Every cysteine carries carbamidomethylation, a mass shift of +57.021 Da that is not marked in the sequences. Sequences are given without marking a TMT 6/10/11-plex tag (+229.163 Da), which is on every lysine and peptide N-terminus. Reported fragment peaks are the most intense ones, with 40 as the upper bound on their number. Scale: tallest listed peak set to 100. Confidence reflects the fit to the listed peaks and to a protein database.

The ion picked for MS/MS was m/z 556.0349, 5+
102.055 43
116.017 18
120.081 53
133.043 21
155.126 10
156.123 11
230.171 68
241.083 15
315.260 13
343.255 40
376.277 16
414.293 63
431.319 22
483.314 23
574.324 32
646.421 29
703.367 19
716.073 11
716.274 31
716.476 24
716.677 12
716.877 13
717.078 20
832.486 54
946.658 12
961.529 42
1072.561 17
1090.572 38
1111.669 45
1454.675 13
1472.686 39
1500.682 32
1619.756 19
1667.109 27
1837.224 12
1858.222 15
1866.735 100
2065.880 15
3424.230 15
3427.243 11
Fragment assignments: 376.277 [y1], 646.421 [y4], 832.486 [y6], 961.529 [y7], 1090.572 [y8], 343.255 [b1], 414.293 [b2], 574.324 [b3], 703.367 [b4], 1072.561 [y8-18], 315.260 [a1], 102.055 [imm. E], 120.081 [imm. F], 133.043 [imm. C(cam)], 230.171 [tag ion]
Proposed sequence: IACEEEFS[+79.9663]DS[+79.9663]EEEGEGGRK
Conf.: firm, 99%
Close rivals: n/a
Elemental formula: C102[13C]8H174N26[15N]2O49P2S
Calculated mass: 2775.1389 Da
Precursor error: -0.3 ppm
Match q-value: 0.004
Taxon: Homo sapiens
Residues whose order the peaks leave open: E5-E11, G14-E15, G16-R18

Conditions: Organism of origin: Homo sapiens. Experimental condition: strain: iPSC line with NKX2-1 GFP and SFTPC tdTomato reporters; material: iPSC-derived alveolar epithelial type 2 cells; genotype: doxycycline-inducible KRAS G12D in AAVS1; extract: phosphopeptide enrichment; tmt mix: doxycycline vs vehicle. Proteolytic enzyme: trypsin. Analysis was carried out on Q Exactive HF-X. Peaks come from MaxQuant's processed lists, in which most multiply charged fragments are given as 1+.